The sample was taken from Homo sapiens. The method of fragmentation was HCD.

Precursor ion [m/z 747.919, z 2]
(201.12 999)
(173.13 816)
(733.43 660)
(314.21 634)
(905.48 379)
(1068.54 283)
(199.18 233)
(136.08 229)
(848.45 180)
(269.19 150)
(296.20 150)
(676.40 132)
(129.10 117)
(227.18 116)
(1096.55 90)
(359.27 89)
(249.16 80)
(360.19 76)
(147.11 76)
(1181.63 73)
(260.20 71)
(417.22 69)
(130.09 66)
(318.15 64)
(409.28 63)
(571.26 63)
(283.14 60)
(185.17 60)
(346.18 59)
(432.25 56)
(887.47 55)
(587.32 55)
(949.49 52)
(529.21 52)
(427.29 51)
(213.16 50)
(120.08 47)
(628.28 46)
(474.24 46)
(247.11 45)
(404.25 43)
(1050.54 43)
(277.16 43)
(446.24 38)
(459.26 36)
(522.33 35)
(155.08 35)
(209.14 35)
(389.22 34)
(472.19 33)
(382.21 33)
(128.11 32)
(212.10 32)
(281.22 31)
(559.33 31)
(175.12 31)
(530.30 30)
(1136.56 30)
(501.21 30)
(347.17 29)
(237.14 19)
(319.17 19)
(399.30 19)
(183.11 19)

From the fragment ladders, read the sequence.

The 2+ precursor ion, m/z 747.919, has neutral mass 1493.823 Da.

y series, C-terminal end first, starting from the mass of water plus a proton (19.018):
y1 147.11: +128.09 = K
y2 260.20: +113.09 = L/I
y3 359.27: +99.07 = V
y4 522.33: +163.06 = Y
y6 676.40: +154.07 = possibly G + P
y7 733.43: +57.03 = G
y8 848.45: +115.02 = a gap consistent with D
y9 905.48: +57.03 = G
y10 1068.54: +163.06 = Y
y11 1181.63: +113.09 = L/I
From the last y ion to the intact peptide (MH+): 313.20 = an unassigned stretch

b series, N-terminal end first, starting from the mass of a proton (1.007):
b2 201.12: +200.11 = possibly L/I + S, or T + V
b3 314.21: +113.09 = L/I
b4 427.29: +113.08 = L/I
b? 1136.56: +709.27 = an unassigned stretch
Subtract the last b ion from the whole peptide (MH+, less water): 340.26 = an unassigned stretch

Partial sequence: [200.11 Da]LLYG[115.02 Da]G[154.07 Da]YVLK. I and L are not distinguished.

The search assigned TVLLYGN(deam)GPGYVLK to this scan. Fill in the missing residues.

200.11 Da is TV, whose residues add up to 200.116.
115.02 Da is N(deam), whose residues add up to 115.027.
154.07 Da is PG, whose residues add up to 154.074.
Peptide mass: 1493.813 Da (calculated).

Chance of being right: 0.99
Peaks accounted for:
  201.12 b2
  173.13 a2
  733.43 y7
  314.21 b3
  905.48 y9
  1068.54 y10
  199.18 internal LL-CO
  136.08 immonium Y
  848.45 y8
  296.20 b3-H2O
  676.40 y6
  129.10 y1-H2O
  227.18 internal LL
  359.27 y3
  249.16 internal LY-CO
  147.11 y1
  1181.63 y11
  260.20 y2
  417.22 internal PGYV
  130.09 y1-NH3
  318.15 internal PGY
  409.28 b4-H2O
  185.17 internal VL-CO
  427.29 b4
  213.16 internal VL
  277.16 internal LY
  522.33 y4
  155.08 internal GP
  212.10 internal GPG
  530.30 internal PGYVL
  1136.56 b11
  399.30 a4
  183.11 b2-H2O